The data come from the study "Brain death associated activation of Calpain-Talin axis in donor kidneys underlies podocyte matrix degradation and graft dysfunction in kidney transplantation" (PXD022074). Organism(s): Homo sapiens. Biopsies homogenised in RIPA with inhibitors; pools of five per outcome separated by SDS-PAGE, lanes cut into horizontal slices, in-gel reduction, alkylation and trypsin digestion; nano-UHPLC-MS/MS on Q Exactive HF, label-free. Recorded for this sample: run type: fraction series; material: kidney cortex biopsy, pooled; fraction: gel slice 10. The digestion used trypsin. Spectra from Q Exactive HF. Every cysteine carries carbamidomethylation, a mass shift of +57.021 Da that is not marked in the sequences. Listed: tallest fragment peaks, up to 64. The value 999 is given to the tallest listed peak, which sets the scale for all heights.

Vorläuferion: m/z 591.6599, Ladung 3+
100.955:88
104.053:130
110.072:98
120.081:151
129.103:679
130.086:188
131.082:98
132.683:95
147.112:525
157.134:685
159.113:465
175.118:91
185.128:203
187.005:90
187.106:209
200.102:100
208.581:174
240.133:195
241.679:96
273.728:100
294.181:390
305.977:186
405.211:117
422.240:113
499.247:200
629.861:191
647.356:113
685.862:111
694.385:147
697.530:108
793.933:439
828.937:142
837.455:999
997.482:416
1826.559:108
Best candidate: VSAQEVRKENPLQFK
Match confidence: 0.99
Formula: C78H129N23O24
Matched intensity: 63%
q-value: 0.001
Observed mass: 1771.958 Da
Order taken from the database: A3-Q4, V6-L12
Peak assignments:
y1 147.112
y2 294.181
y3 422.240
y10^2+ 629.861
y11^2+ 694.385
y13^2+ 793.933
y14^2+ 837.455
b2 187.106
y1-H2O 129.103
y1-NH3 130.086
y3-NH3 405.211
y11-NH3^2+ 685.862
y14-NH3^2+ 828.937
b3-H2O 240.133
a2 159.113
internal-AQ 200.102
immonium F 120.081